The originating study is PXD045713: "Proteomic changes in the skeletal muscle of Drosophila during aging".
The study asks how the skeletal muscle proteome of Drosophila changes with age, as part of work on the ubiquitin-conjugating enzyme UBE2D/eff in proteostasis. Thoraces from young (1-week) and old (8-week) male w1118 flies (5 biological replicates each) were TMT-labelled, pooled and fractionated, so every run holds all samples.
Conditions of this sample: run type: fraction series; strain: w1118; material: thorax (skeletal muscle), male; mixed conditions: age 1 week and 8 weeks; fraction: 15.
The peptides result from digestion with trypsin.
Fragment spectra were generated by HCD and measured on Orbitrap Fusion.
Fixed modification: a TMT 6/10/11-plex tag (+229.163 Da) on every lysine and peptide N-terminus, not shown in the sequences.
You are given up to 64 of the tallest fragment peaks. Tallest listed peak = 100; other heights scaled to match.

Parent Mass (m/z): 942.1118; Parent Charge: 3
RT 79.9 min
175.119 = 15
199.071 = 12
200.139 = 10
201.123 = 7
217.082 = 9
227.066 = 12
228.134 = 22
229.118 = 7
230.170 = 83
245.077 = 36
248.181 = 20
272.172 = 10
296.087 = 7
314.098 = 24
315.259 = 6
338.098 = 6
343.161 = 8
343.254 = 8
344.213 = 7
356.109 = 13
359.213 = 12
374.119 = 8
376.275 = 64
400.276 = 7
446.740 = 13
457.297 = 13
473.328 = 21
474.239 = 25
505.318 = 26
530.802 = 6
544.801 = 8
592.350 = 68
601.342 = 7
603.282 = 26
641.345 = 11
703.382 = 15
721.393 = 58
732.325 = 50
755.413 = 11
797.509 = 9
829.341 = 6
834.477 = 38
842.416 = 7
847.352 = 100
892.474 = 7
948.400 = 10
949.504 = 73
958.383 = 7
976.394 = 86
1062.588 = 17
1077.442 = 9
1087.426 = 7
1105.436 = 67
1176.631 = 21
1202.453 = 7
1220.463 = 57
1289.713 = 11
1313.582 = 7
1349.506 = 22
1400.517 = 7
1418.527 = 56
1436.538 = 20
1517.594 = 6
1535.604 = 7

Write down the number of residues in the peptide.
The peptide has 20 residues.

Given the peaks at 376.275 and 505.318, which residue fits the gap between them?
The match is glutamate (E): gap 129.043, residue mass 129.043.

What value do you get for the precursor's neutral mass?
Multiplying (m/z − 1.00728) by 3 gives a neutral mass of 2823.314 Da.

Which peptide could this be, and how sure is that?
EDEEDEEDESVLNIDIESEK - high

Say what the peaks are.
376.275 (y1); 505.318 (y2); 592.350 (y3); 721.393 (y4); 834.477 (y5); 949.504 (y6); 1062.588 (y7); 1176.631 (y8); 1289.713 (y9); 359.213 (b1); 474.239 (b2); 603.282 (b3); 732.325 (b4); 847.352 (b5); 976.394 (b6); 1105.436 (b7); 1220.463 (b8); 1349.506 (b9); 1436.538 (b10); 1535.604 (b11); 703.382 (y4-H2O); 829.341 (b5-H2O); 958.383 (b6-H2O); 1087.426 (b7-H2O); 1202.453 (b8-H2O); 1418.527 (b10-H2O); 1517.594 (b11-H2O); 948.400 (a6); 1077.442 (a7); 199.071 (internal ES-H2O); 200.139 (internal LN-CO); 201.123 (internal ID-CO); 217.082 (internal ES); 227.066 (internal DE-H2O); 228.134 (internal LN); 229.118 (internal ID); 245.077 (internal DE); 343.161 (internal NID); 356.109 (internal DEE-H2O); 374.119 (internal DEE); 230.170 (intact tag)

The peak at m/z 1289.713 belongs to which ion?
The peak at m/z 1289.713 is the ion y9, which here means the last 9 residues (LNIDIESEK), charge 1+.

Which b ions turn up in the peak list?
b1, b2, b3, b4, b5, b6, b7, b8, b9, b10 and b11.

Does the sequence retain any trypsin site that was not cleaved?
Zero missed sites.

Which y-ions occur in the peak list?
y1, y2, y3, y4, y5, y6, y7, y8 and y9.